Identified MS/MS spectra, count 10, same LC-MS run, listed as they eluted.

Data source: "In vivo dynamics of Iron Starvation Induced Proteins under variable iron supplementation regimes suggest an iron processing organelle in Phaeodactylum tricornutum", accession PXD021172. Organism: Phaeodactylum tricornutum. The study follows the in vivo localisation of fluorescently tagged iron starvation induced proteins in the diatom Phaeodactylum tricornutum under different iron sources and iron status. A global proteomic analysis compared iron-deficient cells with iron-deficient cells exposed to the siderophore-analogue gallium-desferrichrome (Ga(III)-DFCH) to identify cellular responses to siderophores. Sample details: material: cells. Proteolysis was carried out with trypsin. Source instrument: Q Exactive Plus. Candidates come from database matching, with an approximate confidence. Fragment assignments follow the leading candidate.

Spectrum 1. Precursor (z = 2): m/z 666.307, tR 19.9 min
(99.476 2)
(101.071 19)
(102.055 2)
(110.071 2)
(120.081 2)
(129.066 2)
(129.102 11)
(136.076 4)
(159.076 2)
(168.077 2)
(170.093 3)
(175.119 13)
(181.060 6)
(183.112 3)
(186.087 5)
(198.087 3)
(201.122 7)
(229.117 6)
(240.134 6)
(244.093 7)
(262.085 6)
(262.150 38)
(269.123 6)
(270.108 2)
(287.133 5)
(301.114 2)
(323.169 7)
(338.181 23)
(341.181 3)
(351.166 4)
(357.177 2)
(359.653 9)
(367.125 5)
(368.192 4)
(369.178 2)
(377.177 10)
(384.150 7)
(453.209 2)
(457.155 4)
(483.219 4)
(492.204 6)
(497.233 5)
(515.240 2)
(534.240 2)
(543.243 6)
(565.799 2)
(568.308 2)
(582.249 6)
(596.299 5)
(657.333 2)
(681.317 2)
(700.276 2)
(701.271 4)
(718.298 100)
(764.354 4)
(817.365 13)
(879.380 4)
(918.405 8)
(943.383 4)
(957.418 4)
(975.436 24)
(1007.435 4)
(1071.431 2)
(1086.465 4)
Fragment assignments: [(175.119, "y1 +R"), (262.150, "y2 +S"), (377.177, "y3 +D"), (492.204, "y4 +D"), (718.298, "y6 +PE"), (359.653, "y6^2"), (817.365, "y7 +V"), (918.405, "y8 +T"), (975.436, "y9 +G"), (229.117, "b2 +LD"), (357.177, "b3 +Q"), (515.240, "b5 +GT"), (701.271, "y6-NH3"), (957.418, "y9-H2O"), (1086.465, "y10-NH3"), (543.243, "y10-H2O^2"), (497.233, "b5-H2O"), (596.299, "b6-H2O"), (201.122, "a2"), (159.076, "GT internal"), (186.087, "QG internal"), (244.093, "DQ internal"), (269.123, "QGT-H2O internal"), (287.133, "QGT internal"), (301.114, "DQG internal"), (457.155, "PEDD internal"), (101.071, "imm(Q)"), (102.055, "imm(E)")]
Interpretation: LDQGTVPEDDSR
How sure: 0.99
Lower-ranked matches: none in contention
Share of listed intensity explained: 68%; Order not fixed by the main ion series: L1-D2, P7-E8
Apparently also in the isolation window: NM[+15.9949]QDM[+15.9949]VEDYR (2+), giving b2 262.085, y2 338.181, y3 453.209, y4 582.249, y5 681.317, y7 943.383, y8 1071.431

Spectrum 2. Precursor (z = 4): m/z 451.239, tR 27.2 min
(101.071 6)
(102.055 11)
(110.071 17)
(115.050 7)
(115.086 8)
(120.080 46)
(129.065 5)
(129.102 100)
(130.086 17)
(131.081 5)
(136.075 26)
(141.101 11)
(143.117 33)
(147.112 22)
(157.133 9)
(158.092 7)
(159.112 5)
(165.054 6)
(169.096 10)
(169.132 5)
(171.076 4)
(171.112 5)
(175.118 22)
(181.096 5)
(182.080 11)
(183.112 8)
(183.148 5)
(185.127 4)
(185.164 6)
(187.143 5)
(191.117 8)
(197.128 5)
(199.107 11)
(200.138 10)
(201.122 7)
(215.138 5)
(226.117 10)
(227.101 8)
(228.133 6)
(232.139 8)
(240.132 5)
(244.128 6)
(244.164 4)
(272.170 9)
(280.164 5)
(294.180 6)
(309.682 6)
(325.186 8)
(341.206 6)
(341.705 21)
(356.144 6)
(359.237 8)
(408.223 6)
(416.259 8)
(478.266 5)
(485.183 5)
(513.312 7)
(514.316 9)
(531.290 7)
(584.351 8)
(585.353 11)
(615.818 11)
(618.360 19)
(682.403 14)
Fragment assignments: [(147.112, "y1 +K"), (294.180, "y2 +F"), (408.223, "y3 +N"), (618.360, "y5 +PL"), (309.682, "y5^2"), (615.818, "y10^2"), (115.050, "b2 +GG"), (228.133, "b3 +L"), (129.102, "y1-H2O"), (130.086, "y1-NH3"), (200.138, "a3"), (325.186, "PLN internal"), (356.144, "PEE internal"), (485.183, "PEEE internal"), (102.055, "imm(E)"), (120.080, "imm(F)")]
Interpretation: GGLTDKPEEEKPLNFK
How sure: 0.90
Lower-ranked matches: none in contention
Share of listed intensity explained: 41%; Order not fixed by the main ion series: T4-K6, P7-K11, P12-L13

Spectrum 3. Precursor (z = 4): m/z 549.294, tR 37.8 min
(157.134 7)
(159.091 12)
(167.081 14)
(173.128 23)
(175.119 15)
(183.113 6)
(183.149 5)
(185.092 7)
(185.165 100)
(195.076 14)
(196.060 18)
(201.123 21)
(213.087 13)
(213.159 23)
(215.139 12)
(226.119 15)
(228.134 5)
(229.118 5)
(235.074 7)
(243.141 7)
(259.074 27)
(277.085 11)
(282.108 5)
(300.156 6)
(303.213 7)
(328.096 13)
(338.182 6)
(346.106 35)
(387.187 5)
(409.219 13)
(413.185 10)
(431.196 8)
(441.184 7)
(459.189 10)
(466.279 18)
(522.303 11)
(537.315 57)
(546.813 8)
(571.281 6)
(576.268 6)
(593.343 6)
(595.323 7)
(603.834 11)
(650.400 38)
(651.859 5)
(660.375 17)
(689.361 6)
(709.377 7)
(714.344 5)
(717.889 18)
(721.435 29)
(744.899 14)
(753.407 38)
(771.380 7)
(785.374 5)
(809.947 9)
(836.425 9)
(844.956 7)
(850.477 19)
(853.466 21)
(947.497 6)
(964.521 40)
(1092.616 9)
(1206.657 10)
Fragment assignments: [(303.213, "y2 +RK"), (466.279, "y3 +Y"), (537.315, "y4 +A"), (650.400, "y5 +L"), (721.435, "y6 +A"), (850.477, "y7 +E"), (964.521, "y8 +N"), (1092.616, "y9 +K"), (546.813, "y9^2"), (1206.657, "y10 +N"), (603.834, "y10^2"), (660.375, "y11^2 +L"), (717.889, "y12^2 +D"), (753.407, "y13^2 +A"), (809.947, "y14^2 +L"), (853.466, "y15^2 +S"), (213.159, "b2 +VI"), (576.268, "b5 +EM[+15.9949]S"), (947.497, "y8-NH3"), (595.323, "y10-NH3^2"), (651.859, "y11-NH3^2"), (709.377, "y12-NH3^2"), (744.899, "y13-NH3^2"), (844.956, "y15-NH3^2"), (185.165, "a2"), (173.128, "SL-CO internal"), (183.113, "SL-H2O internal"), (201.123, "SL internal"), (228.134, "LN internal"), (229.118, "DL internal"), (235.074, "M[+15.9949]S internal"), (259.074, "EM[+15.9949]-H2O internal"), (277.085, "EM[+15.9949] internal"), (300.156, "LAD internal"), (387.187, "SLAD internal")]
Interpretation: VIEM[+15.9949]SLADLNKNEALAYRK
How sure: 0.99
Lower-ranked matches: none in contention
Share of listed intensity explained: 68%; Order not fixed by the main ion series: V1-I2, E3-M4, R18-K19

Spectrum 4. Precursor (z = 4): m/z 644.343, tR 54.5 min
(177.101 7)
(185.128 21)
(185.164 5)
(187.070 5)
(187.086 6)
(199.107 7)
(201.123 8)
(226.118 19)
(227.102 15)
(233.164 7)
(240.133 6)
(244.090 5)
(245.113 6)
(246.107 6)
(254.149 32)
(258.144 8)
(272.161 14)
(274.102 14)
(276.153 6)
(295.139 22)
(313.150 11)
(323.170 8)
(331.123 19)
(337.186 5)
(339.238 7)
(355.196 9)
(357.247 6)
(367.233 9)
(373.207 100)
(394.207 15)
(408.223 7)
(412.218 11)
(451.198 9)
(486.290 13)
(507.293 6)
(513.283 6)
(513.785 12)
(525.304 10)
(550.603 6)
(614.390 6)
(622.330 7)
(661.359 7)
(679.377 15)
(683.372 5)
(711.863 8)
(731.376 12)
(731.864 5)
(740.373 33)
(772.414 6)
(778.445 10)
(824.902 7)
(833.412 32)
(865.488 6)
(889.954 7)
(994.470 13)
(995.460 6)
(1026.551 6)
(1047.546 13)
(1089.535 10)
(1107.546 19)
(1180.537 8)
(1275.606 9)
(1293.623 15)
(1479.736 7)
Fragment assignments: [(276.153, "y2 +EK"), (373.207, "y3 +P"), (486.290, "y4 +I"), (614.390, "y5 +K"), (865.488, "y7 +NH"), (711.863, "y12^2"), (1479.736, "y13 +G"), (740.373, "y13^2"), (833.412, "y14^2 +W"), (889.954, "y15^2 +L"), (185.128, "b2 +LA"), (272.161, "b3 +S"), (258.144, "y2-H2O"), (355.196, "y3-H2O"), (731.864, "y13-NH3^2"), (824.902, "y14-NH3^2"), (254.149, "b3-H2O"), (367.233, "b4-H2O"), (679.377, "b8-H2O"), (778.445, "b9-H2O"), (187.070, "GE internal"), (199.107, "PE-CO internal"), (201.123, "SI internal"), (226.118, "PGA internal"), (227.102, "PE internal"), (313.150, "PGAS internal"), (339.238, "KIP internal"), (412.218, "PGASV internal"), (525.304, "PGASVL internal")]
Interpretation: LASIPGASVLWGGEELENHKIPEK
How sure: 0.90
Lower-ranked matches: none in contention
Share of listed intensity explained: 58%; Order not fixed by the main ion series: L1-A2, I4-V9, G13-E17, N18-H19, E23-K24

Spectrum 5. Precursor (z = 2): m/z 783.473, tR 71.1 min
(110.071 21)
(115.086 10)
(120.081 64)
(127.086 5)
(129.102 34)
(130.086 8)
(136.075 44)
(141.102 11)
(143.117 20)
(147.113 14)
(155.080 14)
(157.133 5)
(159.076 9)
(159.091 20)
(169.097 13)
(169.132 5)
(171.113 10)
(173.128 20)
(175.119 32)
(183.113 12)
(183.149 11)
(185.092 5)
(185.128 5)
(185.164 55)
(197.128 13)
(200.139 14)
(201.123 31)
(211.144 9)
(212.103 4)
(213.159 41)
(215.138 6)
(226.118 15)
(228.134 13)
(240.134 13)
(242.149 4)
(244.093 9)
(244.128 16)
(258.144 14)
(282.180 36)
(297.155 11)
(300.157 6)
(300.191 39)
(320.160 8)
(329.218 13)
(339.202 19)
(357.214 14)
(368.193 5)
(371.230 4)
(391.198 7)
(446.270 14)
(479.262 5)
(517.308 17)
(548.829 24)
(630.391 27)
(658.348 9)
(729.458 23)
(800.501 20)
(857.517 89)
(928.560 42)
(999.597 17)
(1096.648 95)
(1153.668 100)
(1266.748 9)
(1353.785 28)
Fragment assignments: [(175.119, "y1 +R"), (446.270, "y4 +GLT"), (517.308, "y5 +A"), (630.391, "y6 +I"), (729.458, "y7 +V"), (800.501, "y8 +A"), (857.517, "y9 +G"), (928.560, "y10 +A"), (999.597, "y11 +A"), (1096.648, "y12 +P"), (548.829, "y12^2"), (1153.668, "y13 +G"), (1266.748, "y14 +L"), (1353.785, "y15 +S"), (213.159, "b2 +VI"), (300.191, "b3 +S"), (282.180, "b3-H2O"), (185.164, "a2"), (127.086, "GP-CO internal"), (141.102, "PA-CO internal"), (143.117, "LG-CO internal"), (155.080, "GP internal"), (157.133, "IA-CO internal"), (169.097, "PA internal"), (171.113, "LG internal"), (173.128, "IS-CO internal"), (183.113, "IS-H2O internal"), (185.128, "IA internal"), (197.128, "LT-H2O internal"), (201.123, "IS internal"), (215.138, "LT internal"), (226.118, "GPA internal"), (228.134, "GAV internal"), (240.134, "PAA internal"), (242.149, "IAG internal"), (258.144, "SLG internal"), (297.155, "GPAA internal"), (339.202, "LGPA internal"), (368.193, "PAAGA internal"), (371.230, "ISLG internal")]
Interpretation: VISLGPAAGAVIAGLTR
How sure: 0.99
Lower-ranked matches: none in contention
Share of listed intensity explained: 73%; Order not fixed by the main ion series: V1-I2, G14-T16

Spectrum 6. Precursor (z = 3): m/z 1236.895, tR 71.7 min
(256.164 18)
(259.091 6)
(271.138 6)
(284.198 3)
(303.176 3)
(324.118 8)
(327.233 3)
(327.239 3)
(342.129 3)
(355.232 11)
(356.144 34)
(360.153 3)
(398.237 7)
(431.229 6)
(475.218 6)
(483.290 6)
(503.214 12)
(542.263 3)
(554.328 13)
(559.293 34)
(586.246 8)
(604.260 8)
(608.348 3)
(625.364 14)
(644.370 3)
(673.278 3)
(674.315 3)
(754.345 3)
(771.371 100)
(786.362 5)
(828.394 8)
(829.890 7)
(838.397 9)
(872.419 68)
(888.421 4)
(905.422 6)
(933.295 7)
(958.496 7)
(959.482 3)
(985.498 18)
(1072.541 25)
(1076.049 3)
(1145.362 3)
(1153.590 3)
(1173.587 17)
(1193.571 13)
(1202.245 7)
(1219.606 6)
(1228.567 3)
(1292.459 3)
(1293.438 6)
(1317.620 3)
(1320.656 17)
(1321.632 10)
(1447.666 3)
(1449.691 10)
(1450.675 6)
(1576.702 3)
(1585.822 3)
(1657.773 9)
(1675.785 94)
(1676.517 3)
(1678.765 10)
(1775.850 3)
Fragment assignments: [(303.176, "y2 +QR"), (559.293, "y4 +QQ"), (674.315, "y5 +D"), (771.371, "y6 +P"), (872.419, "y7 +T"), (985.498, "y8 +L"), (1072.541, "y9 +S"), (1173.587, "y10 +T"), (1320.656, "y11 +F"), (1449.691, "y12 +E"), (1675.785, "y14 +PE"), (838.397, "y14^2"), (256.164, "b3 +AAL"), (355.232, "b4 +V"), (483.290, "b5 +Q"), (554.328, "b6 +A"), (625.364, "b7 +A"), (958.496, "b10 +FGE"), (542.263, "y4-NH3"), (754.345, "y6-NH3"), (1657.773, "y14-H2O"), (829.890, "y14-NH3^2"), (327.239, "a4"), (259.091, "EE internal"), (271.138, "QAA internal"), (284.198, "ALV internal"), (356.144, "PEE internal"), (503.214, "PEEF internal"), (604.260, "PEEFT internal")]
Interpretation: AALVQAAFGEDEDEEEETVPEEFTSLTPDQQQR
How sure: 0.99
Lower-ranked matches: none in contention
Share of listed intensity explained: 76%; Order not fixed by the main ion series: A1-L3, F8-E10, D11-V19, P20-E21, Q32-R33

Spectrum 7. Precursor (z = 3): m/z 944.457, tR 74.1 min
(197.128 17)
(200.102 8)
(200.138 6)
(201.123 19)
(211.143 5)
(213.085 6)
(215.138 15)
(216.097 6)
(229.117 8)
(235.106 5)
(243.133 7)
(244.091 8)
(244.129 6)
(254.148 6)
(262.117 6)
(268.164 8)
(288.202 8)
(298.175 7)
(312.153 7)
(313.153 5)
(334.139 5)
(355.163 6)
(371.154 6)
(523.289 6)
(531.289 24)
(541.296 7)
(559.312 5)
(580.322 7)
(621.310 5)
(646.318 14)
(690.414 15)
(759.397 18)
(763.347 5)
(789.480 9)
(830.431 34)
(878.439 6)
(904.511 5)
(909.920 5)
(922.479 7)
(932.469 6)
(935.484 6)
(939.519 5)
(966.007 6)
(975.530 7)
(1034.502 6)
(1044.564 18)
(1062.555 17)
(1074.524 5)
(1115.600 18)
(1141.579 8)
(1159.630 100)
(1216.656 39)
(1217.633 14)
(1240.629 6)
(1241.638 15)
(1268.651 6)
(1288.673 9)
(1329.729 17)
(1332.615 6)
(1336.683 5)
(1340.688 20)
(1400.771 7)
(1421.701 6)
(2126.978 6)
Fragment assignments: [(288.202, "y2 +LR"), (690.414, "y6"), (789.480, "y7 +V"), (904.511, "y8 +D"), (1159.630, "y11 +PSA"), (580.322, "y11^2"), (1288.673, "y12 +E"), (932.469, "y17^2"), (200.102, "b2 +QA"), (1044.564, "y10-H2O"), (355.163, "b4-NH3"), (244.129, "AAT internal"), (371.154, "PSAD internal")]
Interpretation: QAATNGYDFNLSNFEPSADVSLTTLR
How sure: 0.90
Lower-ranked matches: none in contention
Share of listed intensity explained: 29%; Order not fixed by the main ion series: Q1-A2, A3-F9, N10-F14, P16-A18, S21-T24, L25-R26
Apparently also in the isolation window: TTLTAAITATLALDGGAQAK (2+), giving y6 531.289, y7 646.318, y8 759.397, y9 830.431, y12 1115.600, y13 1216.656, y14 1329.729, y15 1400.771

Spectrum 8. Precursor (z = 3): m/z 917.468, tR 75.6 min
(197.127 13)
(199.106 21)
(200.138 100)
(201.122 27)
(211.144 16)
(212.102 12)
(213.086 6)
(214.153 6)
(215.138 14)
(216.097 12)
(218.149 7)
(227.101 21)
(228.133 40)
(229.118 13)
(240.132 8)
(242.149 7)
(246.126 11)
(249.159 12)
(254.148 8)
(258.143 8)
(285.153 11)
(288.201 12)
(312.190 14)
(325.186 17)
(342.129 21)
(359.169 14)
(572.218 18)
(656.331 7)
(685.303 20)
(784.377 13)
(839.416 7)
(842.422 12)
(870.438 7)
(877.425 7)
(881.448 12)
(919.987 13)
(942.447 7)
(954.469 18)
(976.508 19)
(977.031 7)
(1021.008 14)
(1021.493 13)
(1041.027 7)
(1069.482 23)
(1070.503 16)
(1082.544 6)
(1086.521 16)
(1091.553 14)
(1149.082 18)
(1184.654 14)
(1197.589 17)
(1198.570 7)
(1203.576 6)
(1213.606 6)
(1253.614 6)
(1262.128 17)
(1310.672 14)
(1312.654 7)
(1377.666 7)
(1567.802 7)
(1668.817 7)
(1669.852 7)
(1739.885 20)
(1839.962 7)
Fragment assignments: [(288.201, "y2 +LR"), (954.469, "y7"), (1069.482, "y8 +D"), (1197.589, "y9 +K"), (1310.672, "y10 +L"), (1567.802, "y13 +GTV"), (1739.885, "y15 +AT"), (870.438, "y15^2"), (919.987, "y16^2 +V"), (1091.553, "y19^2 +TEI"), (1149.082, "y20^2 +D"), (1213.606, "y21^2 +E"), (1262.128, "y22^2 +P"), (228.133, "b2 +NL"), (325.186, "b3 +P"), (1082.544, "b10"), (1253.614, "y22-NH3^2"), (1021.008, "b19-NH3^2"), (200.138, "a2"), (199.106, "PE-CO internal"), (201.122, "TV internal"), (211.144, "LP internal"), (227.101, "PE internal"), (240.132, "GTV-H2O internal"), (258.143, "GTV internal"), (342.129, "PED internal"), (572.218, "PEDTE internal"), (685.303, "PEDTEI internal")]
Interpretation: NLPEDTEIVATGTVLKDFNFEELR
How sure: 0.99
Lower-ranked matches: none in contention
Share of listed intensity explained: 59%; Order not fixed by the main ion series: N1-L2, T6-I8, G12-V14, F18-E22, L23-R24

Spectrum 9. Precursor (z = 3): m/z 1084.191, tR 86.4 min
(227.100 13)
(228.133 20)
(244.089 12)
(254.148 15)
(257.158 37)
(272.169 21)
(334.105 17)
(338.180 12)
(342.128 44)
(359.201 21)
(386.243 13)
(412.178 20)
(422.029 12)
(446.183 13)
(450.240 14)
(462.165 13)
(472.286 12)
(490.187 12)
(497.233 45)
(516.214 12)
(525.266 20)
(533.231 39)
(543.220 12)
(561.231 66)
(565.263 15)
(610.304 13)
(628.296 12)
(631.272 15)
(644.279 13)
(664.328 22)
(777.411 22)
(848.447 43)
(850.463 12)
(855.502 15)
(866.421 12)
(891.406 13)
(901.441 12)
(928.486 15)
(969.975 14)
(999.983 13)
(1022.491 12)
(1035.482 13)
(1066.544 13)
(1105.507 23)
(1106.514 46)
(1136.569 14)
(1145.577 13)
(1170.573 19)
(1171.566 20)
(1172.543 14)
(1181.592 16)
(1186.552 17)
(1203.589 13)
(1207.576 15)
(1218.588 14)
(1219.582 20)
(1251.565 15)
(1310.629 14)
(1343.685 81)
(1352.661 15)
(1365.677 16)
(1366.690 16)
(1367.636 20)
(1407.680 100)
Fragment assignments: [(450.240, "y4"), (565.263, "y5 +D"), (664.328, "y6 +V"), (777.411, "y7 +L"), (848.447, "y8 +A"), (1066.544, "y10 +FA"), (1181.592, "y11 +D"), (1310.629, "y12 +E"), (1407.680, "y13 +P"), (334.105, "b3 +AM[+15.9949]D"), (462.165, "b5 +AG"), (561.231, "b6 +V"), (1172.543, "b12"), (525.266, "y10-NH3^2"), (1343.685, "y13-CH4SO"), (497.233, "b6-CH4SO"), (543.220, "b6-H2O"), (228.133, "AGV internal"), (254.148, "GVP internal"), (342.128, "PED internal"), (412.178, "PAEN internal"), (446.183, "STQE internal"), (631.272, "PEDFAA internal")]
Interpretation: AM[+15.9949]DAGVPAENISLSTQELPEDFAALVDM[+15.9949]GVK
How sure: 0.90
Lower-ranked matches: none in contention
Share of listed intensity explained: 49%; Order not fixed by the main ion series: A1-D3, A4-G5, P7-S12, L13-L18, F22-A23, M28-K31

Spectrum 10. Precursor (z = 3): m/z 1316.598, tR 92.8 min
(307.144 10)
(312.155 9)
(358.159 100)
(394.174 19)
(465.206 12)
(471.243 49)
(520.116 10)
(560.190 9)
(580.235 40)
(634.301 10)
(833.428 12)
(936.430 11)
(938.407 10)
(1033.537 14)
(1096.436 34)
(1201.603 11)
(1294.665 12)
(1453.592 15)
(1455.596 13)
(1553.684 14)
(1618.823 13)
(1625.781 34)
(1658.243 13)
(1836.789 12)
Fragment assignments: [(307.144, "y2 +C[+57.0215]K"), (394.174, "y3 +S"), (465.206, "y4 +A"), (580.235, "y5 +D"), (1096.436, "y9"), (1453.592, "y12 +DEI"), (358.159, "b3 +[+42.0106]-SID"), (471.243, "b4 +L"), (634.301, "b5 +Y"), (1294.665, "b11")]
Interpretation: [+42.0106]-SIDLYPAIIHEGDLSPDSFGPEVDEIC[+57.0215]NEIDASC[+57.0215]K
How sure: 0.90
Lower-ranked matches: none in contention
Share of listed intensity explained: 62%; Order not fixed by the main ion series: S1-D3, P6-E11, G12-V23, D24-I26, C27-I30, C34-K35